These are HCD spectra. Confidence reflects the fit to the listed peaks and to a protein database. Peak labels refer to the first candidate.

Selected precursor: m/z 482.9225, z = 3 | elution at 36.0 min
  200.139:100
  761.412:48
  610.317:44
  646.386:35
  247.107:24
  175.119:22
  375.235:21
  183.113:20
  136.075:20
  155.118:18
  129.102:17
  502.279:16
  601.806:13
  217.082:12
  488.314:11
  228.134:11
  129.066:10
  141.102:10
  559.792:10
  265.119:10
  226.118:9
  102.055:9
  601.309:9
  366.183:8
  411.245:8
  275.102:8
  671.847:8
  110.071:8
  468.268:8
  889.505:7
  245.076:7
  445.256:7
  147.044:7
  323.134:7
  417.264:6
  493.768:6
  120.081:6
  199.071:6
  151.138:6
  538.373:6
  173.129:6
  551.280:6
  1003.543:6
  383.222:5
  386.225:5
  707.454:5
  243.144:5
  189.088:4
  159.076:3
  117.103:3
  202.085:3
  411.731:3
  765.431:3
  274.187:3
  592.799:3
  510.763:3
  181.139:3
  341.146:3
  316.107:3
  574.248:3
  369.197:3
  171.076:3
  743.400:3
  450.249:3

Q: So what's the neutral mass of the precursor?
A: Mass (neutral) 1445.746 Da, computed as (m/z − 1.00728) × 3.

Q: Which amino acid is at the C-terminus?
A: R (arginine).

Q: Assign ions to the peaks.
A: 175.119 is y1 +R; 274.187 is y2 +V; 375.235 is y3 +T; 488.314 is y4 +I; 646.386 is y6 +GT; 761.412 is y7 +D; 889.505 is y8 +K; 445.256 is y8^2; 1003.543 is y9 +N; 502.279 is y9^2; 559.792 is y10^2 +D; 610.317 is y11^2 +T; 228.134 is b2 +NI; 743.400 is y7-H2O; 493.768 is y9-NH3^2; 551.280 is y10-NH3^2; 601.309 is y11-H2O^2; 601.806 is y11-NH3^2; 200.139 is a2; 159.076 is internal GT; 189.088 is internal TD-CO; 199.071 is internal TD-H2O; 217.082 is internal TD; 243.144 is internal NK

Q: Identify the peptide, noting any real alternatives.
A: NITDNKDGTITVR
Posterior probability: 99%
Not ruled out: none

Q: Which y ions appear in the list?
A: y1, y2, y3, y4, y6, y7, y8, y9, y10 and y11.

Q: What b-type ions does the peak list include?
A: b2.

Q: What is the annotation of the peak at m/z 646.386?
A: m/z 646.386 is labelled y6, which refers to the last 6 residues (GTITVR), charge 1+.